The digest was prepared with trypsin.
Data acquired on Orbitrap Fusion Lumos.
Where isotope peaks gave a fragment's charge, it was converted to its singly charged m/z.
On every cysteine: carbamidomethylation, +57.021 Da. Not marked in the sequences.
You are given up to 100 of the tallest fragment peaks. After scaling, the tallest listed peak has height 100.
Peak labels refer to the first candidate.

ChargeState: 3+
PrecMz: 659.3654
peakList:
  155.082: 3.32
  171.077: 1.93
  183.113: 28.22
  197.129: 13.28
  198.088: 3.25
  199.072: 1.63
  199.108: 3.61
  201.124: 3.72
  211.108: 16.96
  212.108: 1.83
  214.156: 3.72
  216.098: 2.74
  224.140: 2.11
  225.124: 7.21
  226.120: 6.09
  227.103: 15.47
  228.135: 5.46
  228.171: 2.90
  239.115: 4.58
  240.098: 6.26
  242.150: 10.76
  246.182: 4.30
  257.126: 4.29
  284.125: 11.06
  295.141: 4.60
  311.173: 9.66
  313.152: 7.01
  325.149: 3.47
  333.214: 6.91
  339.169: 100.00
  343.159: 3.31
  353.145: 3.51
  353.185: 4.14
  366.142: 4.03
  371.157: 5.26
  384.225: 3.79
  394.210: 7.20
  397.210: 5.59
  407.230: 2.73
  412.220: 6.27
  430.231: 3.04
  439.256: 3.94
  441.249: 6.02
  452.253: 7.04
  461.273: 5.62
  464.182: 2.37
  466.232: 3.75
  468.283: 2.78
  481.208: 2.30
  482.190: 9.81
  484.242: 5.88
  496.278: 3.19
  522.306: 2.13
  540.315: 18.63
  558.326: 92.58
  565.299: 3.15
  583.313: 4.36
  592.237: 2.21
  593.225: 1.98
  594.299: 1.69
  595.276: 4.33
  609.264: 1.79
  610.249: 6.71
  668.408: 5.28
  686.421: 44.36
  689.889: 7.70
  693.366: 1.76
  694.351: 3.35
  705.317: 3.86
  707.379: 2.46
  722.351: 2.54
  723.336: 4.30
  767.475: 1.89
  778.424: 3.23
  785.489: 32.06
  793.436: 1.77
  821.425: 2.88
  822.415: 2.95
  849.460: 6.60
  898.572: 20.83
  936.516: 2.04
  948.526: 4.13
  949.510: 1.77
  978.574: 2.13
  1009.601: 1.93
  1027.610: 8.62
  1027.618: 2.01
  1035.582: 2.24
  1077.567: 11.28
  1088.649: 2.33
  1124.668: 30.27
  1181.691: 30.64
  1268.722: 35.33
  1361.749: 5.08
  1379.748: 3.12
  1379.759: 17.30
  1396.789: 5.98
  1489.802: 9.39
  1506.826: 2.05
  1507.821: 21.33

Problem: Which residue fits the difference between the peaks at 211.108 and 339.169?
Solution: Delta = 128.061; match: glutamine (Q) (residue mass 128.059).

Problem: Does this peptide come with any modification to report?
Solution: Yes, namely cyclisation to pyroglutamate on the N-terminus.

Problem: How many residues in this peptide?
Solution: Its length is 19 residues.

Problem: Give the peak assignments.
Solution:
* 246.182 = y2 +VK
* 333.214 = y3 +S
* 461.273 = y5 +GA
* 558.326 = y6 +P
* 686.421 = y7 +K
* 785.489 = y8 +V
* 898.572 = y9 +L
* 1027.618 = y10 +E
* 1124.668 = y11 +P
* 1181.691 = y12 +G
* 1268.722 = y13 +S
* 1396.789 = y14 +Q
* 211.108 = b2 +(-17.03)-QV
* 339.169 = b3 +Q
* 452.253 = b4 +L
* 228.171 = y2-H2O
* 540.315 = y6-H2O
* 668.408 = y7-H2O
* 767.475 = y8-H2O
* 1009.601 = y10-H2O
* 1379.748 = y14-NH3
* 689.889 = y14-H2O++
* 1506.826 = y15-H2O
* 1507.821 = y15-NH3
* 183.113 = a2
* 311.173 = a3
* 155.082 = int. GP
* 198.088 = int. QS-H2O
* 199.108 = int. PE-CO
* 214.156 = int. QL-CO
* 216.098 = int. QS
* 226.120 = int. PGA
* 227.103 = int. PE
* 228.135 = int. VQ
* 242.150 = int. QL
* 257.126 = int. QQ
* 284.125 = int. GPE
* 313.152 = int. PGAS
* 371.157 = int. SGPE
* 397.210 = int. GPEL
* 412.220 = int. PGASV
* 439.256 = int. PELV

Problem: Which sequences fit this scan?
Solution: (-17.03)-QVQLQQSGPELVKPGASVK
Chance of being right: 0.99

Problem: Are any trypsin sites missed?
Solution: Zero.